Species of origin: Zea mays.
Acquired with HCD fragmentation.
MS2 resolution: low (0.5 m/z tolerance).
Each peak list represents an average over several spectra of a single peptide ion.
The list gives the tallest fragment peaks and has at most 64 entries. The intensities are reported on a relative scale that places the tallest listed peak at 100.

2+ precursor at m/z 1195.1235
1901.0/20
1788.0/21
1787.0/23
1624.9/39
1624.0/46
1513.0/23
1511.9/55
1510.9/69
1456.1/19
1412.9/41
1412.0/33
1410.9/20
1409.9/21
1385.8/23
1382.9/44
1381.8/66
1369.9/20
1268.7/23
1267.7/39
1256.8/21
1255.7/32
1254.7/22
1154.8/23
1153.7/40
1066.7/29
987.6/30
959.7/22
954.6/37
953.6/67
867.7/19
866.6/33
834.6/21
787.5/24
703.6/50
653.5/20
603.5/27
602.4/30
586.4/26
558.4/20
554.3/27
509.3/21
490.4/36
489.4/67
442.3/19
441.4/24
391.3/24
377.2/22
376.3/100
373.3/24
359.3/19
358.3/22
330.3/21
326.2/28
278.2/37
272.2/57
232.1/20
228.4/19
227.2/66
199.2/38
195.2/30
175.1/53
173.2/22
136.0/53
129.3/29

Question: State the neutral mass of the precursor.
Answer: Multiplying (m/z − 1.00728) by 2 gives a neutral mass of 2388.232 Da.

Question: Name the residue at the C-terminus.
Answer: Arginine (R).

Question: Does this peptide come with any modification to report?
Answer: No.

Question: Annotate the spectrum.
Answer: y4 at 376.3, y14 at 1510.9, y5 or b4 at 489.4, y9 at 953.6, y13 at 1381.8, b2 at 227.2, y14 iso1 at 1511.9, y1 at 175.1, Y immonium at 136.0, y7 at 703.6, y15 at 1624.0, y13 iso1 at 1382.9, y11 at 1153.7, y15 iso1 at 1624.9, y12 at 1267.7, a2 at 199.2, y9 iso1 at 954.6, y8 at 866.6, y6 at 602.4, y10 at 1066.7, b3 at 326.2, b5-NH3 at 586.4, y12 iso1 at 1268.7, y16 at 1787.0, y11 iso1 at 1154.8, y4 iso1 at 377.2, y4-H2O at 358.3, y17 or b16 at 1901.0, y2 at 232.1, y8 iso1 at 867.7

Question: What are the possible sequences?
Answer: ILVYNYLENNSLSYTLLGSGR
Est. probability: 99%